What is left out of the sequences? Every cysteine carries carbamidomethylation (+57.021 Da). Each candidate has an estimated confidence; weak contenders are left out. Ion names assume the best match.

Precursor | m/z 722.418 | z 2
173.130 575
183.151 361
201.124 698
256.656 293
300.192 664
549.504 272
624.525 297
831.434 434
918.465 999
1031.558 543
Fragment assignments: 831.434 -> y7, 918.465 -> y8 +S, 1031.558 -> y9 +I, 201.124 -> b2 +SL, 300.192 -> b3 +V, 173.130 -> a2
First choice: SLVLISPMISVER (prob. 90%)
PTMs: none; Chemical formula: C64H114N16O19S; Theoretical neutral mass: 1442.8167 Da; Backbone bonds with an ion: 5 of 12

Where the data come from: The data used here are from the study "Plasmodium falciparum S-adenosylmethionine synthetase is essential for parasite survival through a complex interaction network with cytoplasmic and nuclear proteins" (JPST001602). The sample: organism: Plasmodium falciparum; strain: NF54; extract: streptavidin pull-down of biotinylated proteins; method: nanoLC-MS/MS Orbitrap Exploris 480 DDA positive mode. Proteolytic enzyme: trypsin. Fragmentation by HCD.